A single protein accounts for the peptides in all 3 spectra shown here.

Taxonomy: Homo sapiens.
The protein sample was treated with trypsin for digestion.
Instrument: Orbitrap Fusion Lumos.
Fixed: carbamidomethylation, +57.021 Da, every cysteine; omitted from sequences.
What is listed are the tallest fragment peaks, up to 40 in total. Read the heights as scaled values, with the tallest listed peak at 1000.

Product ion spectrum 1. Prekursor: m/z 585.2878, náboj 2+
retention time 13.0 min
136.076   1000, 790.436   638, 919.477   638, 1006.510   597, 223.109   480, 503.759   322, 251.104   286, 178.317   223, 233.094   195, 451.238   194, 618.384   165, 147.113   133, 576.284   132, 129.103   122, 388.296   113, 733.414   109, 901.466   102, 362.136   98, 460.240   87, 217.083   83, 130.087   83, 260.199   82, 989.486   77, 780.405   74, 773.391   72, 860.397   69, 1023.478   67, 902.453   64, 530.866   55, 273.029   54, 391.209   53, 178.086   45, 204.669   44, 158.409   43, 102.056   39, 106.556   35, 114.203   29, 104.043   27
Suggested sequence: YSEGDTEKLK (99%)
Peaks accounted for:
  147.113 y1+
  260.199 y2+
  388.296 y3+
  618.384 y5+
  733.414 y6+
  790.436 y7+
  919.477 y8+
  460.240 y8++
  1006.510 y9+
  503.759 y9++
  251.104 b2+
  1023.478 b9+
  129.103 y1-H2O+
  130.087 y1-NH3+
  901.466 y8-H2O+
  902.453 y8-NH3+
  451.238 y8-H2O++
  989.486 y9-NH3+
  233.094 b2-H2O+
  362.136 b3-H2O+
  223.109 a2+
  576.284 parent-H2O++
  217.083 SE internal
  102.056 imm E
  136.076 imm Y

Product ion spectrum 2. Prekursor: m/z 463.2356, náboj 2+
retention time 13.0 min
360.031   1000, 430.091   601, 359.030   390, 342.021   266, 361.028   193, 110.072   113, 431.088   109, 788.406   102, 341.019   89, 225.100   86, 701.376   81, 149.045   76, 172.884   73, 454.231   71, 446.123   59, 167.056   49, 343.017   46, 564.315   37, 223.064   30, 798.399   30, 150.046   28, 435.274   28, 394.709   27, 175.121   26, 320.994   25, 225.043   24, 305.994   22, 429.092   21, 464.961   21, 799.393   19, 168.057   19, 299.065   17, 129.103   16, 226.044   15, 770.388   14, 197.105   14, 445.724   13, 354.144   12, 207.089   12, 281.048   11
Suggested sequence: HSHEIFR (99%)
Peaks accounted for:
  175.121 y1+
  435.274 y3+
  564.315 y4+
  701.376 y5+
  788.406 y6+
  394.709 y6++
  225.100 b2+
  207.089 b2-H2O+
  197.105 a2+
  454.231 parent-H2O++
  110.072 imm H

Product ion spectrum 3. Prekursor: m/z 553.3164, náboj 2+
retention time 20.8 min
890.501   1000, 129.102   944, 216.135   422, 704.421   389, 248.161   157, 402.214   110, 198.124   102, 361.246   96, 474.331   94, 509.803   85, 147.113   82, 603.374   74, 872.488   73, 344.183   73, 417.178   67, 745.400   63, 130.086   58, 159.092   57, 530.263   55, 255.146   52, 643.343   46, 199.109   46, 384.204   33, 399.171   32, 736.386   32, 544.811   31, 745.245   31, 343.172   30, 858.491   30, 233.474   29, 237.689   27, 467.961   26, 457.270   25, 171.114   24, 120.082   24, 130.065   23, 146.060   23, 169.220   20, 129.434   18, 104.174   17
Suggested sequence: SKWTEILTK (99%)
Peaks accounted for:
  147.113 y1+
  248.161 y2+
  361.246 y3+
  474.331 y4+
  603.374 y5+
  704.421 y6+
  890.501 y7+
  509.803 y8++
  216.135 b2+
  402.214 b3+
  129.102 y1-H2O+
  130.086 y1-NH3+
  872.488 y7-H2O+
  198.124 b2-H2O+
  199.109 b2-NH3+
  384.204 b3-H2O+
  544.811 parent-NH3++
  344.183 TEI internal
  399.171 WTE-H2O internal
  417.178 WTE internal
  457.270 TEIL internal
  530.263 WTEI internal
  159.092 imm W

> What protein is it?
Transcription termination factor 1 (TTF1, Q15361).

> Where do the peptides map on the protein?
HSHEIFR (32-38), YSEGDTEKLK (620-629), SKWTEILTK (739-747).

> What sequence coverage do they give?
In residues: 26 of 905, or 3%.